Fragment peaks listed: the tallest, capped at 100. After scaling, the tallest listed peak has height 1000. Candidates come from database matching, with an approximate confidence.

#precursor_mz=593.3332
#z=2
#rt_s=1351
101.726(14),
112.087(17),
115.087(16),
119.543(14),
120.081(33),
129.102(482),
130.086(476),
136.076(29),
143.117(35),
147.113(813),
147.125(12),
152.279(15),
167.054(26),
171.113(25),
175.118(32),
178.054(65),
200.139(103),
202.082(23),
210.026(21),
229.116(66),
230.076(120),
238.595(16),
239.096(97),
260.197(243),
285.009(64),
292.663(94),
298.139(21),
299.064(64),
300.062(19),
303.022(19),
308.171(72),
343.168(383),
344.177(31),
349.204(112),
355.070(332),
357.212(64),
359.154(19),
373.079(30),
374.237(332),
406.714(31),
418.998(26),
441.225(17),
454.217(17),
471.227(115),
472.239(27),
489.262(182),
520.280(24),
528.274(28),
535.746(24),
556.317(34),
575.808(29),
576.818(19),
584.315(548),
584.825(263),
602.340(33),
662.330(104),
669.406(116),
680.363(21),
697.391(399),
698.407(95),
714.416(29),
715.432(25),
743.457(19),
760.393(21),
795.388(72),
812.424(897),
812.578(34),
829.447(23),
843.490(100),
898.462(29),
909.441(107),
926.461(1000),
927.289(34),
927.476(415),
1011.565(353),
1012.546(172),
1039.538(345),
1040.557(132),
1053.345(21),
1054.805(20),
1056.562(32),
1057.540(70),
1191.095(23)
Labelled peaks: R-NH3 immonium at 112.087; y1-H2O at 129.102; y1-NH3 at 130.086; y1 at 147.113; int. DN-CO at 202.082; int. ID at 229.116; int. DN at 230.076; y2 at 260.197; b5++ at 292.663; b3 at 343.168; b6++ at 349.204; y3-NH3 at 357.212; y3 at 374.237; b7++ at 406.714; b4 at 471.227; y4-NH3 at 472.239; y4 at 489.262; b9++ at 520.280; a5 at 556.317; b5 at 584.315; parent-NH3++ at 584.825; y5 at 602.340; b6-NH3 at 680.363; b6 at 697.391; y6-NH3 at 698.407; y6 at 715.432; b7-NH3 at 795.388; b7 at 812.424; y7 at 843.490; a8 at 898.462; b8-NH3 at 909.441; b8 at 926.461; y9-H2O at 1011.565; y9-NH3 at 1012.546; b9 at 1039.538
Interpretation: RADQLIDNIK
How sure: 99%
Formula: C50H88N16O17; Theoretical neutral mass: 1184.6513 Da; Mass error: +0.4 ppm; Matched intensity: 77%; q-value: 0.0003; Organism: Bacillus subtilis; Measured neutral mass: 1184.652 Da; Order not fixed by the main ion series: R1-D3

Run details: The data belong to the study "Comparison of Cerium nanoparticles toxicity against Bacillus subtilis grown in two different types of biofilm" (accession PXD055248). Taxon: Bacillus subtilis. Recorded for this sample: strain: NCIB3610. The protease here was trypsin. Instrument for these spectra: Q Exactive.